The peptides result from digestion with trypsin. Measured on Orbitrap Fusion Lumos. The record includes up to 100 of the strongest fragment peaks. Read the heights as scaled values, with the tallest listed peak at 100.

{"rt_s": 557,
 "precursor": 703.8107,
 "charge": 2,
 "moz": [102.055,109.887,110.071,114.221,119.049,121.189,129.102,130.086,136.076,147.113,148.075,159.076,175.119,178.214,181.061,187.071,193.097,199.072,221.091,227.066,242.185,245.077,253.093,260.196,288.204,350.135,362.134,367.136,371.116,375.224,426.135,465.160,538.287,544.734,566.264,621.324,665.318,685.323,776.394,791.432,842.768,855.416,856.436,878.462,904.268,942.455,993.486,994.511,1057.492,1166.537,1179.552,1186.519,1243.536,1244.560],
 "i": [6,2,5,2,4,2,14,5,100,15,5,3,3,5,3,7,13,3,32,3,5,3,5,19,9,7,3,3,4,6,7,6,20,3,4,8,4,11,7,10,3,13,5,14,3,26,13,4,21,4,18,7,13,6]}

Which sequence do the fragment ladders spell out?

Precursor neutral mass is 1405.607 Da (m/z 703.8107, charge state 2+).

y series, C-terminal end first, starting from the mass of water plus a proton (19.018):
y1 147.113: +128.095 = K
y2 260.196: +113.083 = L/I
y3 375.224: +115.028 = D
y4 538.287: +163.063 = Y
y5 685.323: +147.036 = M(+15.99)
y7 855.416: +170.093 = a gap (could be A + V, or G + L/I, in either order)
y8 942.455: +87.039 = S
y9 1057.492: +115.037 = D
y10 1186.519: +129.027 = E
y11 1243.536: +57.017 = G
The last y ion falls 163.08 short of MH+, which corresponds to Y

The b-ion series, read from the N-terminus, with a start of 1.007 (one proton):
b2 221.091: +220.084 = a gap (could be G + Y, in either order)
b3 350.135: +129.044 = E
b4 465.160: +115.025 = D

So far the sequence reads YGEDS<gap 170.093>M(+15.99)YDLK, with masses in place of the unread parts. L = Leu or Ile.

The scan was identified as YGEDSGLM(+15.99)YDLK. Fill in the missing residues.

GL weighs 170.106, for the gap of 170.093.
The whole peptide comes to 1405.607 Da, against 1405.607 measured.

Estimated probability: 99%
Explained peaks: 102.055: immonium E, 129.102: y1-H2O+, 130.086: y1-NH3+, 136.076: immonium Y, 147.113: y1+, 159.076: internal-GE-CO, 187.071: internal-GE, 193.097: a2+, 221.091: b2+, 227.066: internal-ED-H2O, 242.185: y2-H2O+, 245.077: internal-ED, 260.196: y2+, 350.135: b3+, 375.224: y3+, 426.135: internal-M(+15.99)YD, 465.160: b4+, 538.287: y4+, 621.324: y5-CH4SO+, 685.323: y5+, 791.432: y7-CH4SO+, 855.416: y7+, 878.462: y8-CH4SO+, 942.455: y8+, 993.486: y9-CH4SO+, 1057.492: y9+, 1179.552: y11-CH4SO+, 1186.519: y10+, 1243.536: y11+